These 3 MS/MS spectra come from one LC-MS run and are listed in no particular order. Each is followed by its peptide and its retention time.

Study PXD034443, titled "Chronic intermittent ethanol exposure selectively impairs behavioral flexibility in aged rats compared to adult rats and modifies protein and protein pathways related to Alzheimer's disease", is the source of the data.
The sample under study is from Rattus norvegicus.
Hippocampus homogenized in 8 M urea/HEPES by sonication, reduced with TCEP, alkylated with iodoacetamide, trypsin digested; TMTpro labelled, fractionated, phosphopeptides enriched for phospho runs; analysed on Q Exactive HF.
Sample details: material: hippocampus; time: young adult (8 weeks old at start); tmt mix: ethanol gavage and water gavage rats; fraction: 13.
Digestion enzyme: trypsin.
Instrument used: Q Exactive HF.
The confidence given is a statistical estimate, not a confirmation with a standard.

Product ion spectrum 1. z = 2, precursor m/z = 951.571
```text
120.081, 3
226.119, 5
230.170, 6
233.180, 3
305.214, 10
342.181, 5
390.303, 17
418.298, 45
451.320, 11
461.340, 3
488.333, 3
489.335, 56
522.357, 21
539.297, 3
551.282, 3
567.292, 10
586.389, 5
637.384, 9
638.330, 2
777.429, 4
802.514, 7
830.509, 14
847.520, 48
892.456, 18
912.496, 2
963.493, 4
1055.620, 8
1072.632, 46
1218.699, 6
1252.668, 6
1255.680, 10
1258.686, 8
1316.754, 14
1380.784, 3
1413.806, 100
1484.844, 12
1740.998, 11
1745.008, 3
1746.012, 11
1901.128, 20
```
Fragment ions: [(451.320, "y_1 +K[TMTpro]"), (522.357, "y_2 +A"), (637.384, "y_3 +D"), (847.520, "y_5 +PL"), (1072.632, "y_7 +PQ"), (1316.754, "y_9 +PF"), (1413.806, "y_10 +P"), (1484.844, "y_11 +A"), (418.298, "b_1 +[TMTpro]-I"), (489.335, "b_2 +A"), (586.389, "b_3 +P"), (830.509, "b_5 +PF"), (1055.620, "b_7 +PQ"), (1380.784, "b_10 +PLD"), (390.303, "a_1"), (461.340, "a_2"), (802.514, "a_5"), (226.119, "internal-PQ"), (342.181, "internal-PPF"), (551.282, "internal-PQPLD"), (567.292, "internal-PPFPQ"), (120.081, "F immonium"), (305.214, "intact tag")]
Peptide candidates: {"[TMTpro]-IAPPFPQPLDAK[TMTpro]": 0.99}
Recorded at 82.3 min

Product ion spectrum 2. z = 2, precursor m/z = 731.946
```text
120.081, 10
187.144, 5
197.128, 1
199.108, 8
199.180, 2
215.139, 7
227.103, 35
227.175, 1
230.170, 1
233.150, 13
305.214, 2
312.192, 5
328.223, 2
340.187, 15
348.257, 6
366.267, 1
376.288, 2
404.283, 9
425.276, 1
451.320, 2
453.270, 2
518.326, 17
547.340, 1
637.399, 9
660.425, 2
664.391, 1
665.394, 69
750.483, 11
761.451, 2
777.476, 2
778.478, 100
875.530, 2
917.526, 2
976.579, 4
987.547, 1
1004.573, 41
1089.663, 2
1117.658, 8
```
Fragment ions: [(233.150, "y_2 +TL"), (404.283, "b_1 +[TMTpro]-V"), (518.326, "b_2 +N"), (665.394, "b_3 +F"), (778.478, "b_4 +L"), (875.530, "b_5 +P"), (1004.573, "b_6 +E"), (1117.658, "b_7 +I"), (215.139, "y_2-H2O"), (328.223, "y_3-H2O"), (761.451, "b_4-NH3"), (987.547, "b_6-NH3"), (376.288, "a_1"), (637.399, "a_3"), (750.483, "a_4"), (976.579, "a_6"), (1089.663, "a_7"), (199.108, "internal-PE-CO"), (199.180, "internal-II-CO"), (227.103, "internal-PE"), (227.175, "internal-II"), (340.187, "internal-LPE"), (453.270, "internal-LPEI"), (120.081, "F immonium"), (305.214, "intact tag")]
Peptide candidates: {"[TMTpro]-VNFLPEIITL": 0.99}
Recorded at 107.6 min

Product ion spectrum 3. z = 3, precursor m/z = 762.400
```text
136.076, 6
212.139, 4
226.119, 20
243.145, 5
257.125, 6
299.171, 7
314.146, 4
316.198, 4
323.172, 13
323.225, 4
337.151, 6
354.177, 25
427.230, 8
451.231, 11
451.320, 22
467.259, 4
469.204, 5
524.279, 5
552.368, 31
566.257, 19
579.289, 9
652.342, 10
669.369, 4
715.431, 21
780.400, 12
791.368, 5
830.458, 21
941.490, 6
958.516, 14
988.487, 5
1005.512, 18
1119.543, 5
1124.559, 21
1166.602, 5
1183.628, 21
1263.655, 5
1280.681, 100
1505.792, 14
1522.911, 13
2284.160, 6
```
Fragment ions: [(451.320, "y_1 +K[TMTpro]"), (552.368, "y_2 +T"), (715.431, "y_3 +Y"), (830.458, "y_4 +D"), (958.516, "y_5 +Q"), (1183.628, "y_7 +PQ"), (1280.681, "y_8 +P"), (1505.792, "y_11 +PGA"), (299.171, "b_3 +IGQ"), (427.230, "b_4 +Q"), (524.279, "b_5 +P"), (652.342, "b_6 +Q"), (780.400, "b_7 +Q"), (1005.512, "b_10 +PGA"), (941.490, "y_5-NH3"), (1166.602, "y_7-NH3"), (1263.655, "y_8-NH3"), (988.487, "b_10-NH3"), (226.119, "internal-QP"), (257.125, "internal-QQ"), (314.146, "internal-GQQ"), (323.172, "internal-PPQ"), (354.177, "internal-QQP"), (451.231, "internal-PQQP"), (469.204, "internal-PQQD"), (566.257, "internal-PPQQD"), (579.289, "internal-PQQPGA"), (136.076, "Y immonium")]
Peptide candidates: {"IGQQPQQPGAPPQQDYTK[TMTpro]": 0.99}
Recorded at 38.5 min